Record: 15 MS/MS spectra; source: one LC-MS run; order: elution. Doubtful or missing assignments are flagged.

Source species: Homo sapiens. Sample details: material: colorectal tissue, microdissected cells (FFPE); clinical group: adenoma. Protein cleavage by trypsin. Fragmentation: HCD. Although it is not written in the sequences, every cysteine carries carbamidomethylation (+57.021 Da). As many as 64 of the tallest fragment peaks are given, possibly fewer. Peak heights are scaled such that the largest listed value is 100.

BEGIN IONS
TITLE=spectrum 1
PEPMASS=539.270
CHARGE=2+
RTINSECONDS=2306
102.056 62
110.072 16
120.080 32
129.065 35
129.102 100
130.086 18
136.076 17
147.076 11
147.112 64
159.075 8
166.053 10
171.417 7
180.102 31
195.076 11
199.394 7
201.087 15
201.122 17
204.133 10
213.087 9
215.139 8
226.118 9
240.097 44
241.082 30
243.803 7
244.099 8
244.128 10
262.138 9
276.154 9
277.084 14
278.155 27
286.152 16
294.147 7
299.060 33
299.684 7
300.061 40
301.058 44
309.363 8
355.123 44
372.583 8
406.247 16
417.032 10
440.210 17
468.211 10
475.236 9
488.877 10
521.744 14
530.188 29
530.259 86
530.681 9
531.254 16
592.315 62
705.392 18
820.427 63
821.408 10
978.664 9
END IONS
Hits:
1) EQDIADKMK, probability 90%
Formula: C44H76N12O17S
Taxon: Homo sapiens
Measured neutral mass: 1076.525 Da
Assignments:
* 102.056 = a(1)
* 129.102 = y(1)-H2O
* 130.086 = y(1)-NH3
* 147.112 = y(1)
* 240.097 = b(2)-H2O
* 241.082 = b(2)-NH3
* 244.128 = internal DK
* 278.155 = y(2)
* 355.123 = b(3)-H2O
* 406.247 = y(3)
* 468.211 = b(4)-H2O
* 530.259 = prec-H2O^2
* 592.315 = y(5)
* 705.392 = y(6)
* 820.427 = y(7)

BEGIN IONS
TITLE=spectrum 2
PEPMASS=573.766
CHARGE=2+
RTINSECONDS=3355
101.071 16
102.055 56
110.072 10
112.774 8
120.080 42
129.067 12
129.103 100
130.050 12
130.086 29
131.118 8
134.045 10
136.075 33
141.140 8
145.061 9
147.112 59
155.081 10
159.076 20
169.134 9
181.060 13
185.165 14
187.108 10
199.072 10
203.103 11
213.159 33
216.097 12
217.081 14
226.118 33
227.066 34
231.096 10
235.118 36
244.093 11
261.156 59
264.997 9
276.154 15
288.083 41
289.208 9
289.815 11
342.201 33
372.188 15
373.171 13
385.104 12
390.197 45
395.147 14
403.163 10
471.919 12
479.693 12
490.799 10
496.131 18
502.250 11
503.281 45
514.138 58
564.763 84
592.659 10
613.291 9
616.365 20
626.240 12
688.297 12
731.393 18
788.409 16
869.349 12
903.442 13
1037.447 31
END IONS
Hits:
1) QDN[+0.9840]GDLLENK, probability 99%
Formula: C46H75N13O21
Taxon: Homo sapiens
Measured neutral mass: 1145.517 Da
Assignments:
* 101.071 = a(1)
* 102.055 = E immonium
* 129.103 = y(1)-H2O
* 130.086 = y(1)-NH3
* 147.112 = y(1)
* 216.097 = a(2)
* 227.066 = b(2)-NH3
* 244.093 = b(2)
* 261.156 = y(2)
* 288.083 = internal DN[+0.9840]G
* 342.201 = internal DLL
* 372.188 = y(3)-H2O
* 373.171 = y(3)-NH3
* 390.197 = y(3)
* 503.281 = y(4)
* 514.138 = b(5)-NH3
* 564.763 = prec-H2O^2
* 616.365 = y(5)
* 626.240 = b(6)-H2O
* 731.393 = y(6)
* 788.409 = y(7)
* 869.349 = b(8)-NH3
* 903.442 = y(8)

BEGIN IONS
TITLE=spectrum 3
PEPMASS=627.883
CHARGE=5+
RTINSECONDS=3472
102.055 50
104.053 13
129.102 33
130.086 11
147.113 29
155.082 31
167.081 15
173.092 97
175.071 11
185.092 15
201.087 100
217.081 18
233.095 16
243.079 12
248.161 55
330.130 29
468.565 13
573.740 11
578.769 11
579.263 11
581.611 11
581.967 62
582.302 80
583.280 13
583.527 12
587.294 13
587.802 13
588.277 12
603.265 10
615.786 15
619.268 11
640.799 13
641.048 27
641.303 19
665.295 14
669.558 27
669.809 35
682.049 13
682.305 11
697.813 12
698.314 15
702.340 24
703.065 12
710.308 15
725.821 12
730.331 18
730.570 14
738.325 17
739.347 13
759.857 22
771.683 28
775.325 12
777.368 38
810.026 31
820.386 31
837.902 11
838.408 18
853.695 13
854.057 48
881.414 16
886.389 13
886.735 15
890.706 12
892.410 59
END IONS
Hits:
1) AEEMDTEDRPEASGVDTEPRSGGREAN[+0.9840]TK, probability 90%
Formula: C123H199N39O55S
Taxon: Homo sapiens
Measured neutral mass: 3134.379 Da
Assignments:
* 102.055 = E immonium
* 104.053 = M immonium
* 129.102 = y(1)-H2O
* 130.086 = y(1)-NH3
* 147.113 = y(1)
* 173.092 = a(2)
* 201.087 = b(2)
* 217.081 = internal DT
* 248.161 = y(2)
* 330.130 = b(3)
* 468.565 = y(13)^3
* 587.294 = y(11)^2
* 702.340 = y(13)^2
* 759.857 = y(14)^2
* 777.368 = y(22)^3
* 820.386 = y(23)^3
* 837.902 = y(16)^2
* 838.408 = y(16)^2+i
* 854.057 = y(24)^3
* 881.414 = y(17)^2
* 892.410 = y(25)^3

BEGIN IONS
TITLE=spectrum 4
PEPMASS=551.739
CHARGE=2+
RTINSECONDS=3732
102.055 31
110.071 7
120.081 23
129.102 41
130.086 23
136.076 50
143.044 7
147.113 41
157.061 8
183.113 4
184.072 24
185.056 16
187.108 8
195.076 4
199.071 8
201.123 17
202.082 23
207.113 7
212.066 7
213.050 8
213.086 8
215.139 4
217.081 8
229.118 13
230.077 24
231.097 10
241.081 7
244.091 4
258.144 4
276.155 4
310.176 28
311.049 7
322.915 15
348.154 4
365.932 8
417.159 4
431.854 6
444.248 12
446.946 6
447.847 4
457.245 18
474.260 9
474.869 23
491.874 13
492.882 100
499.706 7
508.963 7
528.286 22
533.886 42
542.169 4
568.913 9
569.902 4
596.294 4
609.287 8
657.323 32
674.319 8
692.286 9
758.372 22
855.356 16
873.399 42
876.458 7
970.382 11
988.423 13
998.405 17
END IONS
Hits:
1) NDN[+0.9840]TEAFYK, probability 99%
Formula: C48H67N11O19
Taxon: Homo sapiens
Measured neutral mass: 1101.463 Da
Assignments:
* 102.055 = E immonium
* 120.081 = F immonium
* 129.102 = y(1)-H2O
* 130.086 = y(1)-NH3
* 136.076 = Y immonium
* 147.113 = y(1)
* 202.082 = a(2)
* 212.066 = b(2)-H2O
* 213.050 = b(2)-NH3
* 230.077 = b(2)
* 310.176 = y(2)
* 348.154 = internal EAF
* 417.159 = internal N[+0.9840]TEA
* 457.245 = y(3)
* 528.286 = y(4)
* 657.323 = y(5)
* 758.372 = y(6)
* 873.399 = y(7)
* 988.423 = y(8)

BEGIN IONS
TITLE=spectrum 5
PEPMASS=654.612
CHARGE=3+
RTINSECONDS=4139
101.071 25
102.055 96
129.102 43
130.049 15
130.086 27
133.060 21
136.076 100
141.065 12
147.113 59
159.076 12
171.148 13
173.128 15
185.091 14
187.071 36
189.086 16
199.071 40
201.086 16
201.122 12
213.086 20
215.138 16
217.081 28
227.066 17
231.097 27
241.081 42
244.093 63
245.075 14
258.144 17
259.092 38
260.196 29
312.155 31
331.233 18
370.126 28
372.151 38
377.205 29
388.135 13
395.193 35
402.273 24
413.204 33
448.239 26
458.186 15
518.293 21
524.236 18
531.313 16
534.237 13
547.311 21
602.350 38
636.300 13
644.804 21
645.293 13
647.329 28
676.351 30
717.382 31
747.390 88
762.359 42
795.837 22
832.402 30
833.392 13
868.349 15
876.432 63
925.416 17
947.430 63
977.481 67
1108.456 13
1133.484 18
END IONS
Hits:
1) DQQPSGSEGEDDDAEAALK, probability 99%
Formula: C77H120N22O38
Taxon: Homo sapiens
Measured neutral mass: 1960.814 Da
Assignments:
* 101.071 = Q immonium
* 102.055 = E immonium
* 129.102 = y(1)-H2O
* 130.086 = y(1)-NH3
* 147.113 = y(1)
* 227.066 = b(2)-NH3
* 244.093 = b(2)
* 260.196 = y(2)
* 331.233 = y(3)
* 372.151 = b(3)
* 402.273 = y(4)
* 458.186 = internal PSGSE
* 531.313 = y(5)
* 602.350 = y(6)
* 717.382 = y(7)
* 795.837 = y(16)^2
* 832.402 = y(8)
* 868.349 = b(9)-H2O
* 947.430 = y(9)
* 1133.484 = y(11)

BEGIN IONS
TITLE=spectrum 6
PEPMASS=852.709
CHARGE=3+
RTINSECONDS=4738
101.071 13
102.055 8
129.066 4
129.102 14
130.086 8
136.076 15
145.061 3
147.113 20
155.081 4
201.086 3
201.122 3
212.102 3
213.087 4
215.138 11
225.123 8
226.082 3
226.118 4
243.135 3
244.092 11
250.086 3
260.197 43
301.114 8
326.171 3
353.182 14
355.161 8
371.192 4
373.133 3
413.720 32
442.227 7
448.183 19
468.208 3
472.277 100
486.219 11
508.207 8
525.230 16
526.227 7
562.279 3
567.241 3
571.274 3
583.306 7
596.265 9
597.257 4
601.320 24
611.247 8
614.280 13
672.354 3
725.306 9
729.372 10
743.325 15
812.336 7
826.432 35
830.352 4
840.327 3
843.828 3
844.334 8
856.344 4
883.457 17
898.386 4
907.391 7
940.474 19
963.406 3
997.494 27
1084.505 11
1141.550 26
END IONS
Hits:
1) ELQDGAESN[+0.9840]GGGGGGGAGSGGGPGAEPDLK, probability 99%
Formula: C101H158N32O46
Taxon: Homo sapiens
Measured neutral mass: 2555.105 Da
Assignments:
* 101.071 = Q immonium
* 102.055 = a(1)
* 129.066 = internal GA
* 129.102 = y(1)-H2O
* 130.086 = y(1)-NH3
* 145.061 = internal GS
* 147.113 = y(1)
* 155.081 = internal GP
* 201.086 = internal AE
* 212.102 = internal GGP
* 213.087 = internal PD
* 215.138 = a(2)
* 225.123 = b(2)-H2O
* 226.118 = internal PGA
* 243.135 = b(2)
* 244.092 = internal QD
* 260.197 = y(2)
* 301.114 = internal QDG
* 326.171 = internal PDL
* 353.182 = b(3)-H2O
* 355.161 = internal PGAE
* 371.192 = b(3)
* 373.133 = internal DGAE
* 413.720 = y(8)^2
* 442.227 = y(9)^2
* 468.208 = b(4)-H2O
* 472.277 = y(4)
* 486.219 = b(4)
* 525.230 = b(5)-H2O
* 562.279 = y(13)-H2O^2
* 567.241 = internal PGAEPD
* 571.274 = y(13)^2
* 583.306 = y(5)-H2O
* 596.265 = b(6)-H2O
* 597.257 = b(6)-NH3
* 601.320 = y(5)
* 614.280 = b(6)
* 672.354 = y(6)
* 725.306 = b(7)-H2O
* 729.372 = y(7)
* 743.325 = b(7)
* 812.336 = b(8)-H2O
* 826.432 = y(8)
* 830.352 = b(8)
* 883.457 = y(9)
* 898.386 = y(23)-H2O^2
* 907.391 = y(23)^2
* 940.474 = y(10)
* 963.406 = y(24)-NH3^2
* 997.494 = y(11)
* 1141.550 = y(13)

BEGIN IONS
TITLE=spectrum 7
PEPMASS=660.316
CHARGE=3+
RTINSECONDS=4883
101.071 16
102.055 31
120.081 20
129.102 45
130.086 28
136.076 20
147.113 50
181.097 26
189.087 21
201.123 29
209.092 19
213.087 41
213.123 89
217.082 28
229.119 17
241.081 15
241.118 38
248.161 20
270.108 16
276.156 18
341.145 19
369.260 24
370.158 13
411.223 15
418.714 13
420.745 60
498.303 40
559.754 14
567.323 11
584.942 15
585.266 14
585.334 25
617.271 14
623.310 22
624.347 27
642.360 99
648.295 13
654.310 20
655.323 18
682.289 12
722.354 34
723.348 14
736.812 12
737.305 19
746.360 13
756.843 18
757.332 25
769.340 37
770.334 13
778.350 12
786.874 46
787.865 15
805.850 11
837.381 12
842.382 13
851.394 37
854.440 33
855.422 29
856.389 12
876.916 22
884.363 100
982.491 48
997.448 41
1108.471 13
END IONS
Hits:
1) RVIESGPDQLN[+0.9840]DNEYTK, probability 98%
Formula: C83H131N23O33
Taxon: Homo sapiens
Measured neutral mass: 1977.926 Da
Assignments:
* 101.071 = Q immonium
* 102.055 = E immonium
* 120.081 = b(2)-NH3^2
* 129.102 = y(1)-H2O
* 130.086 = y(1)-NH3
* 136.076 = Y immonium
* 147.113 = y(1)
* 189.087 = internal ES-CO
* 201.123 = internal LN[+0.9840]-CO
* 213.087 = internal PD
* 217.082 = internal ES
* 229.119 = internal LN[+0.9840]
* 248.161 = y(2)
* 270.108 = internal GPD
* 341.145 = internal PDQ
* 369.260 = b(3)
* 411.223 = y(3)
* 418.714 = b(8)-H2O^2
* 498.303 = b(4)
* 567.323 = b(5)-H2O
* 585.334 = b(5)
* 624.347 = b(6)-H2O
* 642.360 = b(6)
* 654.310 = y(5)
* 769.340 = y(6)
* 805.850 = y(14)^2
* 854.440 = b(8)
* 884.363 = y(7)
* 982.491 = b(9)
* 997.448 = y(8)
* 1108.471 = y(9)-NH3

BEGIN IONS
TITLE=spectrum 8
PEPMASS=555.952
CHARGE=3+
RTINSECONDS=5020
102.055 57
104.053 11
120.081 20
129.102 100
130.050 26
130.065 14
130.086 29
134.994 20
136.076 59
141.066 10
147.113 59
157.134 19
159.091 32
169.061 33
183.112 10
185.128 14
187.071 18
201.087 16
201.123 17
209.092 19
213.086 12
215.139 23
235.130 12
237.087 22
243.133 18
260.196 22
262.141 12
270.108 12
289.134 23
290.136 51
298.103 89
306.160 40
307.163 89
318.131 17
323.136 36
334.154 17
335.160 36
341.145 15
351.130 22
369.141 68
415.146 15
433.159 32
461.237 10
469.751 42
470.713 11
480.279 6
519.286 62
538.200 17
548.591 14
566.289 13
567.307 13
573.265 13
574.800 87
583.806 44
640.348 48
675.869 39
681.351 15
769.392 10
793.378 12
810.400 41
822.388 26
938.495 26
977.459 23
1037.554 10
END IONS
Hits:
1) EGEALEVKENSGYLK, probability 99%
Formula: C72H116N18O27
Taxon: Homo sapiens
Measured neutral mass: 1664.834 Da
Assignments:
* 102.055 = a(1)
* 129.102 = y(1)-H2O
* 130.086 = y(1)-NH3
* 136.076 = Y immonium
* 147.113 = y(1)
* 157.134 = internal AL-CO
* 169.061 = b(2)-H2O
* 185.128 = internal AL
* 187.071 = b(2)
* 201.087 = internal EA
* 215.139 = internal LE-CO
* 243.133 = internal LE
* 260.196 = y(2)
* 298.103 = b(3)-H2O
* 369.141 = b(4)-H2O
* 461.237 = y(8)-NH3^2
* 469.751 = y(8)^2
* 480.279 = y(4)
* 519.286 = y(9)^2
* 567.307 = y(5)
* 574.800 = y(10)-H2O^2
* 583.806 = y(10)^2
* 640.348 = y(11)^2
* 675.869 = y(12)^2
* 681.351 = y(6)
* 793.378 = y(7)-NH3
* 810.400 = y(7)
* 938.495 = y(8)
* 1037.554 = y(9)

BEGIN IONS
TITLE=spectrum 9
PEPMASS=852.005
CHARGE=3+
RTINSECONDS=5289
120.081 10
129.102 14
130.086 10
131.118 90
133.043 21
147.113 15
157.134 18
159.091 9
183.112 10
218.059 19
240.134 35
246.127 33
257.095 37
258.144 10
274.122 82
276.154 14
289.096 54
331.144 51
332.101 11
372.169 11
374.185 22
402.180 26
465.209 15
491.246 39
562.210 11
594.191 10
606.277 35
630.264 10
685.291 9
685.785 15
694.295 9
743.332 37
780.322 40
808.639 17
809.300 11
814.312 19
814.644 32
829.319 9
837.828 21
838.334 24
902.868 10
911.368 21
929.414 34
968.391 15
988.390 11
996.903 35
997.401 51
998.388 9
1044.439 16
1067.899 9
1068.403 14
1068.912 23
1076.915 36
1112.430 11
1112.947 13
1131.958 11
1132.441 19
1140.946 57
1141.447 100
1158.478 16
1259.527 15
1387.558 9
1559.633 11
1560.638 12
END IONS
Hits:
1) LCGACGNFDGDQTNDWHDSQEK, probability 99%
Formula: C103H148N32O41S2
Taxon: Homo sapiens
Measured neutral mass: 2552.993 Da
Assignments:
* 120.081 = F immonium
* 129.102 = y(1)-H2O
* 130.086 = y(1)-NH3
* 133.043 = C(cam) immonium
* 147.113 = y(1)
* 159.091 = W immonium
* 218.059 = internal CG
* 246.127 = y(4)^2
* 258.144 = y(2)-H2O
* 274.122 = b(2)
* 276.154 = y(2)
* 289.096 = internal CGA
* 331.144 = b(3)
* 332.101 = internal CGN
* 372.169 = y(6)^2
* 374.185 = a(4)
* 402.180 = b(4)
* 465.209 = y(7)^2
* 491.246 = y(4)
* 562.210 = b(5)
* 606.277 = y(5)
* 630.264 = y(10)^2
* 685.291 = y(11)-H2O^2
* 685.785 = y(11)-NH3^2
* 694.295 = y(11)^2
* 743.332 = y(6)
* 780.322 = y(13)^2
* 814.312 = y(21)^3
* 814.644 = y(21)^3+i
* 829.319 = y(14)-NH3^2
* 837.828 = y(14)^2
* 838.334 = y(14)^2+i
* 911.368 = y(15)^2
* 929.414 = y(7)
* 968.391 = y(16)^2
* 988.390 = y(17)-NH3^2
* 996.903 = y(17)^2
* 997.401 = y(17)^2+i
* 1044.439 = y(8)
* 1068.403 = y(18)-NH3^2
* 1068.912 = y(18)-NH3^2+i
* 1076.915 = y(18)^2
* 1112.430 = y(19)^2
* 1132.441 = y(20)-NH3^2
* 1140.946 = y(20)^2
* 1141.447 = y(9)-NH3
* 1158.478 = y(9)
* 1259.527 = y(10)
* 1559.633 = y(13)
* 1560.638 = y(13)+i

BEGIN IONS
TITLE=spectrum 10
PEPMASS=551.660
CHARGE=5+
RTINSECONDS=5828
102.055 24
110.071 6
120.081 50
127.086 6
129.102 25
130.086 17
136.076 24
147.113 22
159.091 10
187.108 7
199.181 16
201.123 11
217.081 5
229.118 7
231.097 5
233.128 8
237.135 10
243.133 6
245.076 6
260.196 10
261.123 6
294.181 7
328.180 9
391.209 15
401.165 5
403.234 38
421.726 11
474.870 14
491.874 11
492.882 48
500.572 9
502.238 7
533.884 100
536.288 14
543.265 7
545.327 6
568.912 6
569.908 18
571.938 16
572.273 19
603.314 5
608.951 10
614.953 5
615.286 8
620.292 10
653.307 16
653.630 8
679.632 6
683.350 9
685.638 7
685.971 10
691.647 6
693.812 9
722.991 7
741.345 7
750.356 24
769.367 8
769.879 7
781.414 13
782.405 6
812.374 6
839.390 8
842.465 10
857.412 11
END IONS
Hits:
1) VHLEGFNDEDVISRQDHEQETEK, probability 90%
Formula: C115H176N34O45
Taxon: Homo sapiens
Measured neutral mass: 2753.264 Da
Assignments:
* 102.055 = E immonium
* 110.071 = H immonium
* 120.081 = F immonium
* 129.102 = y(1)-H2O
* 130.086 = y(1)-NH3
* 147.113 = y(1)
* 237.135 = b(2)
* 500.572 = y(12)^3
* 536.288 = b(5)
* 571.938 = y(14)^3
* 572.273 = y(14)^3+i
* 614.953 = y(15)^3
* 615.286 = y(15)^3+i
* 653.307 = y(16)^3
* 683.350 = b(6)
* 693.812 = y(11)^2
* 741.345 = y(12)-H2O^2
* 750.356 = y(12)^2
* 857.412 = y(14)^2

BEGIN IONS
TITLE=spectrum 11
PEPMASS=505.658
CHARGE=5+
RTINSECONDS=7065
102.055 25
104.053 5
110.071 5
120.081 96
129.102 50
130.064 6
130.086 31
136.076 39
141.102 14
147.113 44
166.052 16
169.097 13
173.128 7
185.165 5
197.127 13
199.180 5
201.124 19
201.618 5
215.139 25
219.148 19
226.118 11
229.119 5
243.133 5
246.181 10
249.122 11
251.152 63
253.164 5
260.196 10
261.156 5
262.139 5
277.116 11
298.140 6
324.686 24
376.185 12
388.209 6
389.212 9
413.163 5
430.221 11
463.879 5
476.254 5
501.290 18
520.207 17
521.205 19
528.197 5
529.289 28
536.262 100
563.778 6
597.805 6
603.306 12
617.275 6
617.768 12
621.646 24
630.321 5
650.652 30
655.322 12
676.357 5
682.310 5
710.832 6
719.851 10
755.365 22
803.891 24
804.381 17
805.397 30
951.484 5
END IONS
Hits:
1) LRCVFELPAEN[+0.9840]DKPHDVEINK, probability 98%
Formula: C110H174N30O36S
Taxon: Homo sapiens
Measured neutral mass: 2523.254 Da
Assignments:
* 102.055 = E immonium
* 110.071 = H immonium
* 120.081 = F immonium
* 129.102 = y(1)-H2O
* 130.086 = y(1)-NH3
* 141.102 = internal PA-CO
* 147.113 = y(1)
* 169.097 = internal PA
* 201.124 = internal VE-CO
* 215.139 = internal EL-CO
* 229.119 = internal VE
* 243.133 = internal EL
* 249.122 = internal FE-CO
* 253.164 = b(2)-NH3
* 261.156 = y(2)
* 277.116 = internal FE
* 298.140 = internal PAE
* 376.185 = internal VFE
* 413.163 = internal PAEN[+0.9840]
* 430.221 = b(3)
* 476.254 = y(8)^2
* 528.197 = internal PAEN[+0.9840]D
* 529.289 = b(4)
* 536.262 = y(14)^3
* 597.805 = y(10)^2
* 603.306 = b(15)^3
* 655.322 = y(11)^2
* 676.357 = b(5)
* 710.832 = y(12)-H2O^2
* 719.851 = y(12)^2
* 755.365 = y(13)^2
* 803.891 = y(14)^2
* 804.381 = y(20)^3
* 805.397 = b(6)
* 951.484 = y(8)

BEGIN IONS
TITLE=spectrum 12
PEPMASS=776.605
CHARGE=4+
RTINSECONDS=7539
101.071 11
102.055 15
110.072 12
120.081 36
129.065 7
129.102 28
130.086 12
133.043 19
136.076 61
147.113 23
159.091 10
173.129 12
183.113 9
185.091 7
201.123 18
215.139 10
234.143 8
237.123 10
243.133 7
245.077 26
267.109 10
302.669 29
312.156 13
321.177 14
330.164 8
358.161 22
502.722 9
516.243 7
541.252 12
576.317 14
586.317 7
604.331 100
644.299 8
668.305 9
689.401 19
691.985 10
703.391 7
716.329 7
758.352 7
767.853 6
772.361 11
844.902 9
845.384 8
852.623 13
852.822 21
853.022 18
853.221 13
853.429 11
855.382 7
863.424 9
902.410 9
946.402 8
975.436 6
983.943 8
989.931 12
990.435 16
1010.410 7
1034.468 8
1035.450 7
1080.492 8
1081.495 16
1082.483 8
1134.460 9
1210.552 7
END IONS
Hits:
1) VTEWQQTYTYDSGIHSGAN[+0.9840]TCVPSVSSK, probability 99%
Formula: C133H199N35O49S
Taxon: Homo sapiens
Measured neutral mass: 3102.391 Da
Assignments:
* 101.071 = Q immonium
* 102.055 = E immonium
* 110.072 = H immonium
* 129.065 = internal GA
* 129.102 = y(1)-H2O
* 130.086 = y(1)-NH3
* 133.043 = C(cam) immonium
* 136.076 = Y immonium
* 147.113 = y(1)
* 159.091 = W immonium
* 173.129 = a(2)
* 183.113 = b(2)-H2O
* 185.091 = internal PS
* 201.123 = b(2)
* 234.143 = y(2)
* 302.669 = y(6)^2
* 312.156 = b(3)-H2O
* 321.177 = y(3)
* 330.164 = b(3)
* 516.243 = b(4)
* 586.317 = y(6)-H2O
* 604.331 = y(6)
* 644.299 = b(5)
* 703.391 = y(7)
* 716.329 = y(14)^2
* 772.361 = b(6)
* 844.902 = y(17)^2
* 863.424 = y(8)
* 902.410 = y(18)^2
* 975.436 = y(19)-NH3^2
* 983.943 = y(19)^2
* 1034.468 = y(20)^2

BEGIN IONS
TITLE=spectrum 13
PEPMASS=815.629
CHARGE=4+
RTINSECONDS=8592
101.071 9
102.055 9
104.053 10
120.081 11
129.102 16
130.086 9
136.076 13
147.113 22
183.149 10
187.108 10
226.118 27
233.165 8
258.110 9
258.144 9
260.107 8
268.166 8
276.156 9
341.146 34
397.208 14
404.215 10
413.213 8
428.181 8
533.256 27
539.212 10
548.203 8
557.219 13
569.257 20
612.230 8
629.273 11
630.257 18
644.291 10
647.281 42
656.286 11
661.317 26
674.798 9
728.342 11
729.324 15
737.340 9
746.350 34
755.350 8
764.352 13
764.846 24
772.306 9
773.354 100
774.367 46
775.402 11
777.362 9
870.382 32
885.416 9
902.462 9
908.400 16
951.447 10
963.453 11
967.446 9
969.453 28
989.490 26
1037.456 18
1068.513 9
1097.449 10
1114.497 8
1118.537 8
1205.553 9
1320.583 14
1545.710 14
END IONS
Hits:
1) SSMQNVVPIGEGDSVDVPQDSESQLQEQEK, probability 90%
Formula: C133H215N37O56S
Taxon: Homo sapiens
Measured neutral mass: 3258.487 Da
Assignments:
* 101.071 = Q immonium
* 102.055 = E immonium
* 104.053 = M immonium
* 129.102 = y(1)-H2O
* 130.086 = y(1)-NH3
* 147.113 = y(1)
* 187.108 = internal SV
* 226.118 = internal PQ
* 258.110 = internal QE
* 258.144 = y(2)-H2O
* 260.107 = internal MQ
* 268.166 = internal PIG
* 276.156 = y(2)
* 341.146 = internal PQD
* 397.208 = internal PIGE
* 404.215 = y(3)
* 428.181 = internal PQDS
* 533.256 = y(4)
* 557.219 = internal PQDSE
* 569.257 = internal PIGEGD
* 629.273 = b(6)-H2O
* 630.257 = b(6)-NH3
* 644.291 = y(5)-NH3
* 647.281 = b(6)
* 661.317 = y(5)
* 728.342 = b(7)-H2O
* 729.324 = b(7)-NH3
* 746.350 = b(7)
* 764.352 = y(13)-H2O^2
* 764.846 = y(13)-NH3^2
* 773.354 = y(13)^2
* 885.416 = y(7)-NH3
* 902.462 = y(7)
* 989.490 = y(8)
* 1118.537 = y(9)
* 1205.553 = y(10)
* 1320.583 = y(11)
* 1545.710 = y(13)

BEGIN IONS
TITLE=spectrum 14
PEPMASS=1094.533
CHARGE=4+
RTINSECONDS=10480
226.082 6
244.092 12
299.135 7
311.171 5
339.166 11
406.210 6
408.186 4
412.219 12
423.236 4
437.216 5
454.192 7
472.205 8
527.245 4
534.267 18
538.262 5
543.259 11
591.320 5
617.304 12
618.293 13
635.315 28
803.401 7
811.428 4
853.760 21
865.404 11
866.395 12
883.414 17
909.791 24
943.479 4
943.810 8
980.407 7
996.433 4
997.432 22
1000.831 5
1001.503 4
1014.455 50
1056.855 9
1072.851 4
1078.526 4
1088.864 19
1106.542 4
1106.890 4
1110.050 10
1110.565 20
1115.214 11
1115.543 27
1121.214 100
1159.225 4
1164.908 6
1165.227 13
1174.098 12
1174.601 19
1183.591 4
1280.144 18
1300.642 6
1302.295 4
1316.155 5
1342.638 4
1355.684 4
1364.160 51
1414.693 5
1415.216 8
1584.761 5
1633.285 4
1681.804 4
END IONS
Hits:
1) ENLDPSNLMPPPNQTPAPDQPFALSTVREESSIPRADSEK, probability 90%
Formula: C187H296N52O67S
Taxon: Homo sapiens
Measured neutral mass: 4374.103 Da
Assignments:
* 226.082 = b(2)-H2O
* 244.092 = b(2)
* 299.135 = internal PSN
* 339.166 = b(3)-H2O
* 406.210 = internal PPPN
* 412.219 = internal PSNL
* 437.216 = internal PPNQ
* 454.192 = b(4)-H2O
* 472.205 = b(4)
* 534.267 = internal PPPNQ
* 538.262 = internal PPNQT
* 543.259 = internal PSNLM
* 635.315 = internal PPPNQT
* 853.760 = y(23)^3
* 865.404 = b(8)-H2O
* 866.395 = b(8)-NH3
* 883.414 = b(8)
* 909.791 = y(25)^3
* 943.479 = y(26)^3
* 943.810 = y(26)^3+i
* 996.433 = b(9)-H2O
* 997.432 = b(9)-NH3
* 1014.455 = b(9)
* 1088.864 = y(30)^3
* 1110.050 = y(20)^2
* 1121.214 = y(31)^3
* 1164.908 = y(32)^3
* 1174.098 = y(21)^2
* 1174.601 = y(21)^2+i
* 1280.144 = y(23)^2
* 1355.684 = y(25)-NH3^2
* 1364.160 = y(25)^2
* 1414.693 = y(26)^2

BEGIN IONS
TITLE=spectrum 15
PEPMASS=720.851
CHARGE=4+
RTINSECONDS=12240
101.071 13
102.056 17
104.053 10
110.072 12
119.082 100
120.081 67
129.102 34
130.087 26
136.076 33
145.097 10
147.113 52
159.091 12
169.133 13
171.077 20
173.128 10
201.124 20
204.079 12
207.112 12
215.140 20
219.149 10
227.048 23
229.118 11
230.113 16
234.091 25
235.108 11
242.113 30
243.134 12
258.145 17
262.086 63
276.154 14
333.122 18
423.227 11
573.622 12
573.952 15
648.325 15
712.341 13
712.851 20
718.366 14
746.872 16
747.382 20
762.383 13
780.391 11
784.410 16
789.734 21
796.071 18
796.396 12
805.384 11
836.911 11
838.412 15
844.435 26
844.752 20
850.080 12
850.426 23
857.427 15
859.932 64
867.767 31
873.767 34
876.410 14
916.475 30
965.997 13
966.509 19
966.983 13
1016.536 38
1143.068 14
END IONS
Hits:
1) TCAYTNHTVLPEALERWPVSMFEK at M+1, probability 45%
2) TCAYTN[+0.9840]HTVLPEALERWPVSMFEK, probability 45%
The 1 Da shift has two readings: isotope or deamidation.
Taxon: Homo sapiens
Measured neutral mass: 2879.375 Da (M+1 peak)
Assignments (best match):
* 102.056 = E immonium
* 104.053 = M immonium
* 110.072 = H immonium
* 120.081 = F immonium
* 129.102 = y(1)-H2O
* 130.087 = y(1)-NH3
* 136.076 = Y immonium
* 147.113 = y(1)
* 159.091 = W immonium
* 234.091 = a(2)
* 258.145 = y(2)-H2O
* 262.086 = b(2)
* 276.154 = y(2)
* 333.122 = b(3)
* 423.227 = y(3)
* 573.622 = y(14)^3
* 573.952 = y(14)^3+i
* 746.872 = y(12)^2
* 859.932 = y(14)^2
* 916.475 = y(15)^2
* 965.997 = y(16)^2
* 1016.536 = y(17)^2